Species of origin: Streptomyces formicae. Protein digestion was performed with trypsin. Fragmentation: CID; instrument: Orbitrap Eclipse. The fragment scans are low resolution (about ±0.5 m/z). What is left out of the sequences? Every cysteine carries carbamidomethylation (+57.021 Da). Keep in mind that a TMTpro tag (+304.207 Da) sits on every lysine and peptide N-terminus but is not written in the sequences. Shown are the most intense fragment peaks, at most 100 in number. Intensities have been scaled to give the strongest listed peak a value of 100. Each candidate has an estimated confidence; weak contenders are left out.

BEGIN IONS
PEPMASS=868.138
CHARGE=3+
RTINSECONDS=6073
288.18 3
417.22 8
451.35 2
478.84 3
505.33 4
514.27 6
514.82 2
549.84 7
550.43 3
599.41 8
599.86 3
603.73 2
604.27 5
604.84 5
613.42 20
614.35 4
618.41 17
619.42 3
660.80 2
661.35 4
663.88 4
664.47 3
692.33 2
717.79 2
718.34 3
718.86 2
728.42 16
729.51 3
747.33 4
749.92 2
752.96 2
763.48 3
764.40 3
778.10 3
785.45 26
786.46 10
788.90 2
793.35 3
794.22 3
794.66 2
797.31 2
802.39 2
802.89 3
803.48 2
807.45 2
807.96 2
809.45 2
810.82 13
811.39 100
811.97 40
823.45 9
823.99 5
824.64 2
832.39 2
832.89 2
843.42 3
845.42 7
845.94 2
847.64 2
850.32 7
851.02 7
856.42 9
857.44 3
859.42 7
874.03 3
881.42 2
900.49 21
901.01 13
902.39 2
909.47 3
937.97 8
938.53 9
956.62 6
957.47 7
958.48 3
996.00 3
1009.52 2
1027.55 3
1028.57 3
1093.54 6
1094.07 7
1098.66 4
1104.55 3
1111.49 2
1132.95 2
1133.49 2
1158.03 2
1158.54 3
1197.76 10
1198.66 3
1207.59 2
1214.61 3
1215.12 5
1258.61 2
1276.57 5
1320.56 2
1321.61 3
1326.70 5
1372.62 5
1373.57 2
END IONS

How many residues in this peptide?
The peptide is 23 residues long.

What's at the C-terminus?
Arginine [R].

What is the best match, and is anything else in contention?
SLLPAGIAAVEGDFTAGDPVELR
Match probability: 99%

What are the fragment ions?
288.18 -> y2; 417.22 -> y3; 505.33 -> b2; 599.41 -> b10(2+); 613.42 -> y5; 614.35 -> y5 iso1; 618.41 -> b3; 619.42 -> b3 iso1; 663.88 -> b11(2+); 728.42 -> y6; 729.51 -> y6 iso1; 785.45 -> y7; 823.45 -> b14(2+); 843.42 -> b6; 856.42 -> y8; 857.44 -> y8 iso1; 874.03 -> b15(2+); 937.97 -> b17(2+); 956.62 -> b7; 957.47 -> y9; 958.48 -> y9 iso1; 1027.55 -> b8; 1093.54 -> b20(2+); 1098.66 -> b9; 1104.55 -> y10; 1197.76 -> b10; 1198.66 -> b10 iso1; 1214.61 -> b22(2+); 1276.57 -> y12; 1326.70 -> b11

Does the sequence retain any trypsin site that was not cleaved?
No missed sites.